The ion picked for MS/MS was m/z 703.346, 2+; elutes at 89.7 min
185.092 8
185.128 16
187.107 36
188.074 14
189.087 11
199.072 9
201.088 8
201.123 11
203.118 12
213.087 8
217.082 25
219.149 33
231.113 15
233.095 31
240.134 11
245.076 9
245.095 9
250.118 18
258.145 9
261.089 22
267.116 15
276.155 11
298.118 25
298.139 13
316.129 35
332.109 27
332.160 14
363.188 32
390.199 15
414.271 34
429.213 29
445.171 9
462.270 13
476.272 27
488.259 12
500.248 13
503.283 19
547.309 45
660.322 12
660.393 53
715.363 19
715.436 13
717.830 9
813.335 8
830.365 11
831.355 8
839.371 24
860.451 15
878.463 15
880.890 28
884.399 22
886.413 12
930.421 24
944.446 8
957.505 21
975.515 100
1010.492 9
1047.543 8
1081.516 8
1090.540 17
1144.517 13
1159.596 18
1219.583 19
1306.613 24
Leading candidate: VSEDPW[+31.9898]IALSEK
Chance of being right: 0.90
Alternatives: none
Modified residues: dioxidation on W6 | Chemical formula: C62H96N14O23 | Monoisotopic mass: 1404.6773 Da | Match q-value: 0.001 | Species: Chlorobaculum tepidum
Fragment ions: 187.107 b2 | 258.145 y2-H2O | 276.155 y2 | 298.139 b3-H2O | 332.109 internal SED | 363.188 y3 | 429.213 internal PW[+31.9898]I | 476.272 y4 | 488.259 y8++ | 500.248 internal PW[+31.9898]IA | 547.309 y5 | 660.393 y6 | 860.451 y7-H2O | 878.463 y7 | 930.421 b8 | 957.505 y8-H2O | 975.515 y8 | 1090.540 y9 | 1219.583 y10 | 1306.613 y11

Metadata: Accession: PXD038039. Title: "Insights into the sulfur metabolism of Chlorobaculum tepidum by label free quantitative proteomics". The biological material was derived from Chlorobaculum tepidum TLS. Conditions of this sample: material: whole cell lysate; time: 40 hours post incubation. The digest was prepared with trypsin. Fragmentation was done with HCD.